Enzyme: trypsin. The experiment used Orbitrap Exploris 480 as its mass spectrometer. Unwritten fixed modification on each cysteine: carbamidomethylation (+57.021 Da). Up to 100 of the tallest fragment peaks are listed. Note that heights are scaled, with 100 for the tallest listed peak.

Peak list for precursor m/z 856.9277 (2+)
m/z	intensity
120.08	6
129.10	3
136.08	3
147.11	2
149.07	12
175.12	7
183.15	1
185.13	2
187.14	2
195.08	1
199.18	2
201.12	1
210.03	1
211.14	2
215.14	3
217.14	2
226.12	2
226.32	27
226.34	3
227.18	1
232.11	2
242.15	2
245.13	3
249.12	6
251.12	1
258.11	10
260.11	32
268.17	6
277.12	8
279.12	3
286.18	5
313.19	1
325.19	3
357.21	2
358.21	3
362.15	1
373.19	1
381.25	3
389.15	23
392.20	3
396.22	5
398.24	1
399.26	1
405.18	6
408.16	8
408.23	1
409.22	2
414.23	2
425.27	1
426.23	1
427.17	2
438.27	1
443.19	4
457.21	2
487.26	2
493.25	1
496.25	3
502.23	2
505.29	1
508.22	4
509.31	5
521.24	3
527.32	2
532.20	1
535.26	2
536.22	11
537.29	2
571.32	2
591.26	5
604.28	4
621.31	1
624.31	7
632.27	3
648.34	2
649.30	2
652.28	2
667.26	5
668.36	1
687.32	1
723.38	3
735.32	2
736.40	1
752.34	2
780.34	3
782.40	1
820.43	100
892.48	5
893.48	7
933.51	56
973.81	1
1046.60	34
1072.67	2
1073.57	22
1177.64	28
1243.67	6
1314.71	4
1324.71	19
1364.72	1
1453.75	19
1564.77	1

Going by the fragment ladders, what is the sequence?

Charge 2+ and m/z 856.9277 put the neutral mass of the precursor at 1711.841 Da.

Beginning at water plus a proton (19.018), read the y ions from the C-terminus:
y1 175.12: +156.10 = R
y3 409.22: +234.10 = possibly A + Y, or F + S, or H + P
y4 496.25: +87.03 = S
y(n) 624.31: +128.06 = possibly Q, or A + G
y(n) 723.38: +99.07 = V
y(n) 820.43: +97.05 = P
y(n) 933.51: +113.08 = L/I
y(n) 1046.60: +113.09 = L/I
y(n) 1177.64: +131.04 = M
y(n) 1324.71: +147.07 = F
y(n) 1453.75: +129.04 = E
From: last y ion; to: whole peptide (MH+); difference: 259.10 = possibly C(+57.02) + V, or M + Q

b-ion series, N-terminus onward, starting at 1.007 (a proton):
b2 260.11: +259.10 = possibly C(+57.02) + V, or M + Q
b3 389.15: +129.04 = E
b4 536.22: +147.07 = F
b5 667.26: +131.04 = M
b6 780.34: +113.08 = L/I

Combined: [gap 259.10]EFMLLPV[gap 128.06]S[gap 234.10]R. These steps give only the mass of each gap. L is written for L/I.

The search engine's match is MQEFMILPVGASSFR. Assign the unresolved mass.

- MQ: calculated 259.099, observed 259.10
- GA: calculated 128.059, observed 128.06
- SF: calculated 234.100, observed 234.10
Its calculated mass is 1711.843 Da, and the precursor gives 1711.841.

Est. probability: 0.99
Ions assigned: y8 at 820.43 | y9 at 933.51 | y10 at 1046.60 | b2 at 260.11 | y11 at 1177.64 | b3 at 389.15 | y13 at 1453.75 | y12 at 1324.71 | b4 at 536.22 | QE internal at 258.11 | EFM internal at 408.16 | EF internal at 277.12 | y6 at 624.31 | y1 at 175.12 | immonium F at 120.08 | QEF internal at 405.18 | EF-CO internal at 249.12 | b5 at 667.26 | a4 at 508.22 | MI internal at 245.13 | PVGA internal at 325.19 | FMI internal at 392.20 | MIL internal at 358.21 | EFMI internal at 521.24 | b6 at 780.34 | y4 at 496.25 | y7 at 723.38 | FM internal at 279.12 | MI-CO internal at 217.14 | IL-CO internal at 199.18 | a6 at 752.34 | LP internal at 211.14 | y3 at 409.22 | a2 at 232.11 | y14-H2O(2+) at 782.40 | FM-CO internal at 251.12 | IL internal at 227.18 | LP-CO internal at 183.15 | FMIL internal at 505.29 | y14-NH3 at 1564.77
Likely co-fragmented peptide: AITIAGIPQSIIECVK, charge 2, m/z 856.98; its peaks: y1 at 147.11 | b2 at 185.13 | b3 at 286.18 | b4 at 399.26 | b6 at 527.32 | y9 at 1073.57 | y11 at 1243.67 | y12 at 1314.71